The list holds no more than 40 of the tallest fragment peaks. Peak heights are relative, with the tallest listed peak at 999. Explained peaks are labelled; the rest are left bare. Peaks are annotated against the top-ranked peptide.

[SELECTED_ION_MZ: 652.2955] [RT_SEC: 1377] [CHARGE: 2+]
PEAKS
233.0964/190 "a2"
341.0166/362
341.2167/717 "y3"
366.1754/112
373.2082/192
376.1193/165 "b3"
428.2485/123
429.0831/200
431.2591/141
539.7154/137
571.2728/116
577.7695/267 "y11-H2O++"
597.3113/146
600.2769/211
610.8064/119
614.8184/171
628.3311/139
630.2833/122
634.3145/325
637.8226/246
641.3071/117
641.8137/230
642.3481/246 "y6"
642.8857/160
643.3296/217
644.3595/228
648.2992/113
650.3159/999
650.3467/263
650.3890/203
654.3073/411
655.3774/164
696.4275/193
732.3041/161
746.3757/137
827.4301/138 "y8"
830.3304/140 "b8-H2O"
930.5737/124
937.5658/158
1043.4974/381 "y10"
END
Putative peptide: MEDTNASVDPPK [90%]
PTMs: none
Elemental formula: C53H86N14O22S
Mass error: +0.2 ppm
Intensity explained: 25%
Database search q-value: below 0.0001

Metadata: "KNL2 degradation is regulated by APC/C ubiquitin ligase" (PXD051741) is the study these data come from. Sampled organism(s): Arabidopsis thaliana. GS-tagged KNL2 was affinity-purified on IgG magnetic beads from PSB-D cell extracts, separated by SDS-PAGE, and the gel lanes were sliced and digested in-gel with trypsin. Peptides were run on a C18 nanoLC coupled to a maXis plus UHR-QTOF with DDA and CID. Conditions of this sample: extract: IgG bead affinity purification, in-gel tryptic digest. The proteins had been digested by trypsin. Data acquired on maXis.